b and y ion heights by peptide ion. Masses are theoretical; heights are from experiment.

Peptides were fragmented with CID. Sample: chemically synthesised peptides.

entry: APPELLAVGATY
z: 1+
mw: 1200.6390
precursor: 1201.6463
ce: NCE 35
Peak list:
354.166;1 = y3,
395.193;1 = b4,
411.187;1 = y4,
508.277;5 = b5,
510.256;1 = y5,
581.293;1 = y6,
621.361;30 = b6,
692.398;40 = b7,
694.377;3 = y7,
791.466;100 = b8,
807.461;1 = y8,
848.488;29 = b9,
919.525;64 = b10,
936.504;1 = y9,
1020.572;33 = b11,
1033.556;4 = y10,
1130.609;2 = y11
//

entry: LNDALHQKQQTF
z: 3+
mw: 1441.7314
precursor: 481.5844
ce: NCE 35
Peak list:
166.086;8 = y1,
228.134;21 = b2,
267.134;4 = y2,
326.177;1 = y5²⁺,
332.674;2 = b6²⁺,
343.161;6 = b3,
390.206;3 = y6²⁺,
395.193;1 = y3,
414.198;3 = b4,
458.735;16 = y7²⁺,
460.751;7 = b8²⁺,
515.277;17 = y8²⁺,
523.251;1 = y4,
524.780;1 = b9²⁺,
527.282;1 = b5,
588.810;5 = b10²⁺,
608.309;100 = y10²⁺,
639.333;29 = b11²⁺,
651.346;3 = y5,
664.341;2 = b6,
665.331;80 = y11²⁺,
779.405;4 = y6,
792.400;1 = b7,
916.464;1 = y7,
920.495;1 = b8,
1029.548;1 = y8,
1048.553;1 = b9
//

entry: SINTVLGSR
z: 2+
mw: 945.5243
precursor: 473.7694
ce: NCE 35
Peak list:
175.119;3 = y1,
201.123;20 = b2,
262.151;6 = y2,
315.166;6 = b3,
319.172;40 = y3,
373.711;10 = y7²⁺,
416.214;10 = b4,
430.253;1 = y8²⁺,
432.257;100 = y4,
515.282;36 = b5,
531.325;14 = y5,
628.366;16 = b6,
632.373;11 = y6,
685.388;4 = b7,
746.416;64 = y7,
772.420;2 = b8
//

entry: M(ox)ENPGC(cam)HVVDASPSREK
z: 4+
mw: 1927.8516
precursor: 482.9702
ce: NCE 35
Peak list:
147.113;5 = y1,
235.129;5 = y6³⁺,
258.808;8 = y7³⁺,
260.148;3 = y4²⁺,
276.155;3 = y2,
277.085;11 = b2,
297.151;1 = y8³⁺,
308.674;32 = y5²⁺,
330.173;2 = y9³⁺,
352.190;8 = y6²⁺,
363.196;3 = y10³⁺,
387.709;57 = y7²⁺,
391.128;20 = b3,
408.883;16 = y11³⁺,
421.650;9 = b7²⁺,
432.257;6 = y3,
445.222;17 = y8²⁺,
462.226;49 = y12³⁺,
471.184;49 = b8²⁺,
488.181;5 = b4,
494.757;21 = y9²⁺,
513.584;100 = y14³⁺,
519.289;5 = y4,
520.718;8 = b9²⁺,
544.291;10 = y10²⁺,
545.202;7 = b5,
551.599;57 = y15³⁺,
551.908;57 = b15³⁺,
578.232;30 = b10²⁺,
594.923;38 = b16³⁺,
612.820;11 = y11²⁺,
613.750;12 = b11²⁺,
616.341;29 = y5,
657.266;7 = b12²⁺,
703.373;2 = y6,
705.233;2 = b6,
721.346;5 = y13²⁺,
749.308;2 = b14²⁺,
769.873;9 = y14²⁺,
774.410;2 = y7,
889.437;1 = y8,
891.415;1 = y16²⁺,
941.360;1 = b8,
988.506;1 = y9,
1040.429;1 = b9,
1155.456;1 = b10
//

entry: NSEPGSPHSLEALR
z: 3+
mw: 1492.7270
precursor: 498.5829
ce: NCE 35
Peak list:
175.119;4 = y1,
180.124;1 = y3²⁺,
202.082;11 = b2,
288.203;2 = y2,
301.187;1 = y5²⁺,
331.125;13 = b3,
359.240;1 = y3,
403.675;1 = b8²⁺,
413.233;5 = y7²⁺,
428.178;5 = b4,
447.191;3 = b9²⁺,
461.759;8 = y8²⁺,
488.283;4 = y4,
505.275;1 = y9²⁺,
533.786;4 = y10²⁺,
568.254;2 = b11²⁺,
572.231;2 = b6,
582.312;100 = y11²⁺,
601.367;3 = y5,
646.833;23 = y12²⁺,
669.284;2 = b7,
688.399;2 = y6,
690.349;7 = y13²⁺,
806.343;1 = b8,
825.458;1 = y7,
893.375;1 = b9,
922.510;1 = y8,
1006.459;1 = b10,
1009.543;1 = y9,
1163.617;1 = y11
//

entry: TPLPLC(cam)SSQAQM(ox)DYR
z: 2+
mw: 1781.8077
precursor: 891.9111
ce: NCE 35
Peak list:
312.192;5 = b3,
338.182;27 = y2,
409.245;2 = b4,
453.209;4 = y3,
464.203;1 = y7²⁺,
522.329;2 = b5,
551.235;1 = y9²⁺,
600.245;7 = y4,
631.250;6 = y10²⁺,
682.359;5 = b6,
687.792;4 = y11²⁺,
728.303;11 = y5,
736.319;100 = y12²⁺,
769.391;5 = b7,
792.861;49 = y13²⁺,
799.340;17 = y6,
841.387;10 = y14²⁺,
856.423;9 = b8,
927.399;7 = y7,
984.482;4 = b9,
1014.431;11 = y8,
1055.519;9 = b10,
1101.463;21 = y9,
1183.578;11 = b11,
1261.494;16 = y10,
1330.613;1 = b12,
1374.578;3 = y11,
1445.640;18 = b13,
1471.630;32 = y12,
1584.714;5 = y13,
1608.703;4 = b14
//

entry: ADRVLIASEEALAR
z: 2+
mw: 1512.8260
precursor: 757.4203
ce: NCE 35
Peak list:
246.156;1 = y2,
343.172;4 = b3,
359.240;1 = y3,
370.227;1 = b7²⁺,
388.201;1 = y7²⁺,
430.277;10 = y4,
442.241;1 = b4,
478.264;1 = b9²⁺,
480.261;1 = y9²⁺,
542.785;1 = b10²⁺,
555.325;3 = b5,
559.320;10 = y5,
578.304;1 = b11²⁺,
586.338;1 = y11²⁺,
634.846;1 = b12²⁺,
664.388;100 = y12²⁺,
668.409;6 = b6,
670.364;3 = b13²⁺,
688.362;2 = y6,
739.446;17 = b7,
775.394;6 = y7,
826.478;2 = b8,
846.432;16 = y8,
955.521;8 = b9,
959.516;11 = y9,
1072.600;11 = y10,
1084.563;12 = b10,
1155.600;5 = b11,
1171.668;12 = y11,
1268.684;5 = b12,
1339.722;8 = b13
//

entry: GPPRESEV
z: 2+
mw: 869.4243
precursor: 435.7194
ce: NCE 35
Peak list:
155.081;16 = b2,
204.621;1 = b4²⁺,
247.129;2 = y2,
252.134;1 = b3,
269.143;1 = b5²⁺,
310.156;1 = y5²⁺,
312.659;2 = b6²⁺,
334.161;2 = y3,
377.180;62 = b7²⁺,
407.209;9 = y7²⁺,
408.235;11 = b4,
463.203;1 = y4,
537.278;8 = b5,
619.305;5 = y5,
624.310;16 = b6,
716.357;100 = y6,
753.353;50 = b7
//

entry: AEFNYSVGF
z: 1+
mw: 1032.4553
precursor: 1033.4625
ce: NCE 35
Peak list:
322.176;1 = y3,
348.155;3 = b3,
409.208;3 = y4,
462.198;4 = b4,
572.271;10 = y5,
625.262;42 = b5,
686.314;6 = y6,
712.294;16 = b6,
811.362;100 = b7,
833.383;35 = y7,
868.384;44 = b8,
962.425;1 = y8
//

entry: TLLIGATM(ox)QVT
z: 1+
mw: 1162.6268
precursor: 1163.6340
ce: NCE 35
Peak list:
328.223;1 = b3,
347.193;1 = y3,
441.307;1 = b4,
494.228;3 = y4,
498.329;1 = b5,
569.366;6 = b6,
595.276;6 = y5,
666.313;2 = y6,
670.413;4 = b7,
723.334;13 = y7,
817.449;6 = b8,
836.418;17 = y8,
945.507;21 = b9,
949.502;20 = y9,
1044.576;100 = b10,
1062.586;1 = y10
//

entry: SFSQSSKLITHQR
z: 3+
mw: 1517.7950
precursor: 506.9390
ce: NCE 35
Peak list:
175.119;6 = y1,
220.622;3 = y3²⁺,
235.108;14 = b2,
271.146;5 = y4²⁺,
303.178;7 = y2,
322.140;4 = b3,
327.688;2 = y5²⁺,
376.682;2 = b7²⁺,
384.230;4 = y6²⁺,
433.224;4 = b8²⁺,
440.236;13 = y3,
448.277;2 = y7²⁺,
450.198;2 = b4,
489.766;10 = b9²⁺,
491.793;10 = y8²⁺,
535.309;22 = y9²⁺,
537.230;1 = b5,
540.290;2 = b10²⁺,
541.284;29 = y4,
599.339;19 = y10²⁺,
608.820;7 = b11²⁺,
624.262;2 = b6,
642.855;100 = y11²⁺,
654.368;8 = y5,
672.849;2 = b12²⁺,
716.389;4 = y12²⁺,
752.357;4 = b7,
767.452;3 = y6,
865.441;9 = b8,
895.547;1 = y7,
978.525;2 = b9,
982.579;1 = y8,
1069.611;1 = y9,
1079.573;1 = b10
//

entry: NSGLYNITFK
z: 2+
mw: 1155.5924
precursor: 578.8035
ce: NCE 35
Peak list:
202.082;16 = b2,
259.104;22 = b3,
294.181;7 = y2,
372.188;21 = b4,
393.213;1 = y6²⁺,
395.229;15 = y3,
449.755;1 = y7²⁺,
478.266;1 = y8²⁺,
508.313;12 = y4,
535.251;8 = b5,
622.356;23 = y5,
649.294;2 = b6,
762.378;14 = b7,
785.419;100 = y6,
863.426;4 = b8,
898.503;19 = y7,
955.525;51 = y8,
1010.494;2 = b9,
1042.557;1 = y9
//